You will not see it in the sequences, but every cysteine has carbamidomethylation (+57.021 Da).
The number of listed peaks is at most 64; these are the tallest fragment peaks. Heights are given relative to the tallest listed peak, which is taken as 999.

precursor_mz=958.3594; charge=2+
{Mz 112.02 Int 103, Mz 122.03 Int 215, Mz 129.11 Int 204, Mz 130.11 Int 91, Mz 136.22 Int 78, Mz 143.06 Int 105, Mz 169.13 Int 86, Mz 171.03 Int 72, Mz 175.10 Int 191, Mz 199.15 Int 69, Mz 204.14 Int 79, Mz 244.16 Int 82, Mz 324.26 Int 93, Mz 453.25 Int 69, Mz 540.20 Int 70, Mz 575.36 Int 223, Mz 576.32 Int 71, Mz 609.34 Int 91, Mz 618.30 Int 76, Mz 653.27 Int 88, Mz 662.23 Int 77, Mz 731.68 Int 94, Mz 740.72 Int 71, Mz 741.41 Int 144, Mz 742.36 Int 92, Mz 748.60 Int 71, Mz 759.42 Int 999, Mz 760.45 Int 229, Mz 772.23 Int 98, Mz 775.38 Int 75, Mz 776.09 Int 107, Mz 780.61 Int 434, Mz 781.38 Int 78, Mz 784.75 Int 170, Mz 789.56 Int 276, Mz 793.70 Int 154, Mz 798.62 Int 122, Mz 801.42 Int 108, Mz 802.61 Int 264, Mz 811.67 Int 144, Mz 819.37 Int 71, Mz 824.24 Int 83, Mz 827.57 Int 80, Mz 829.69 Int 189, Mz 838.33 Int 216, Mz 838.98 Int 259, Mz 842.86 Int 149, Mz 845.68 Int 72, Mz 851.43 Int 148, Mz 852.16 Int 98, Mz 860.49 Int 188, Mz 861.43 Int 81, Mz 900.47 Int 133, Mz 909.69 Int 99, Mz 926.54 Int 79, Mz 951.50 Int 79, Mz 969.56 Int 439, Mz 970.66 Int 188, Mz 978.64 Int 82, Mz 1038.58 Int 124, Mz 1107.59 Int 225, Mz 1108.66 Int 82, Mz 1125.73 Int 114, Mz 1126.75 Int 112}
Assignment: TS(+79.97)S(+79.97)KESS(+79.97)PIPSPTSDR, 0.40; TS(+79.97)SKES(+79.97)S(+79.97)PIPSPTSDR, 0.25; T(+79.97)SS(+79.97)KESS(+79.97)PIPSPTSDR, 0.15; T(+79.97)SSKES(+79.97)S(+79.97)PIPSPTSDR, 0.05
These differ only in where the modification sits.
Protein's organism: Homo sapiens; Measured neutral mass: 1914.704 Da
Matched peaks for the first candidate: 171.03 b(2)-H3PO4; 175.10 y(1); 575.36 y(5); 576.32 y(5) isotope; 759.42 y(7); 760.45 y(7) isotope; 775.38 y(14)-H3PO4(2+); 909.69 p-H3PO4(2+); 951.50 y(9)-H2O; 969.56 y(9); 970.66 y(9) isotope; 1038.58 y(10)-H3PO4

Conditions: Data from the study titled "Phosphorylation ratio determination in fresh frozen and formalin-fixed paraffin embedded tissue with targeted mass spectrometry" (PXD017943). Species of origin: Homo sapiens. Recorded for this sample: material: formalin-fixed paraffin-embedded brain tissue; clinical group: normal brain. Analysis was carried out on Orbitrap Fusion Lumos. Fragment tolerance: 0.5 m/z.